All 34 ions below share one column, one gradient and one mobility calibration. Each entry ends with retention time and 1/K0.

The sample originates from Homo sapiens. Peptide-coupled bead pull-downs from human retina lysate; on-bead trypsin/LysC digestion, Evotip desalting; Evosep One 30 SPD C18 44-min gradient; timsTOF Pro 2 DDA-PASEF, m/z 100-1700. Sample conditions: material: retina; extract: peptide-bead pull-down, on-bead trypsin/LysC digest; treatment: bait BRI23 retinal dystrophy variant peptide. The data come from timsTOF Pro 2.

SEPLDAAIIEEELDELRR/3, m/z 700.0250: 42.1 min, 1/K0 0.980
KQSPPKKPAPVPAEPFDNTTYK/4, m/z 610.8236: 15.5 min, 1/K0 0.947
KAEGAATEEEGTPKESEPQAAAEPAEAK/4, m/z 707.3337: 9.3 min, 1/K0 0.978
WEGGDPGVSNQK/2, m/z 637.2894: 10.5 min, 1/K0 0.918
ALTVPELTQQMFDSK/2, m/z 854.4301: 39.8 min, 1/K0 1.103
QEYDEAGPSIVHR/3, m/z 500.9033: 14.2 min, 1/K0 0.825
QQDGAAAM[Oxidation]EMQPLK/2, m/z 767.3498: 21.3 min, 1/K0 1.018
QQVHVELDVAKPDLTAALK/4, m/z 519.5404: 30.9 min, 1/K0 0.917
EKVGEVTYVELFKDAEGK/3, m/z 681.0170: 33.2 min, 1/K0 0.952
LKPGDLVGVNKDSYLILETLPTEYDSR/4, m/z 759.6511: 40.1 min, 1/K0 0.916
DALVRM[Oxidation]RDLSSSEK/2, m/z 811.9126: 18.6 min, 1/K0 1.089
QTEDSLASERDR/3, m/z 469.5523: 7.4 min, 1/K0 0.778
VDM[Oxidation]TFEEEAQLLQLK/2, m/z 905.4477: 40.3 min, 1/K0 1.158
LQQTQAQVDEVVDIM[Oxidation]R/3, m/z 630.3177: 34.8 min, 1/K0 0.904
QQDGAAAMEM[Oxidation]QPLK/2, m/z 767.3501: 21.3 min, 1/K0 1.021
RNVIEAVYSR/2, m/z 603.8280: 18.3 min, 1/K0 0.937
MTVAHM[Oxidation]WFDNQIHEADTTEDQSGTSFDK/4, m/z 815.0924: 31.6 min, 1/K0 1.005
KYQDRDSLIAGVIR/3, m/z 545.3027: 23.6 min, 1/K0 0.826
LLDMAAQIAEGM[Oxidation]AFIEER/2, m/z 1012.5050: 39.8 min, 1/K0 1.210
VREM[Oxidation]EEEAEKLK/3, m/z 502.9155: 11.9 min, 1/K0 0.794
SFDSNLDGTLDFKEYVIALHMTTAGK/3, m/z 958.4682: 41.8 min, 1/K0 1.163
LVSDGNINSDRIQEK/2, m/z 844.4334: 12.5 min, 1/K0 1.082
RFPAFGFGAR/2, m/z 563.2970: 28.8 min, 1/K0 0.905
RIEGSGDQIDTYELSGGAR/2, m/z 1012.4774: 19.9 min, 1/K0 1.168
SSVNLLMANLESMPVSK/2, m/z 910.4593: 40.5 min, 1/K0 1.141
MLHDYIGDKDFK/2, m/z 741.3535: 17.9 min, 1/K0 1.059
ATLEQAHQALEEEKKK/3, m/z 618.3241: 12.5 min, 1/K0 0.890
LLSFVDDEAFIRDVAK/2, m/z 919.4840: 39.9 min, 1/K0 1.203
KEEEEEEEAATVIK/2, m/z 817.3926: 14.5 min, 1/K0 1.064
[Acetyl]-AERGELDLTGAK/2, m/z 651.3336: 20.0 min, 1/K0 0.949
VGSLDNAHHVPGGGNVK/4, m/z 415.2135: 9.2 min, 1/K0 0.780
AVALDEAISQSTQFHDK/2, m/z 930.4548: 27.5 min, 1/K0 1.197
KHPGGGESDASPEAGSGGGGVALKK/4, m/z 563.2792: 7.4 min, 1/K0 0.859
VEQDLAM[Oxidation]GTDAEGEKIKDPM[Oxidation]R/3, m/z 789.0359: 20.4 min, 1/K0 1.002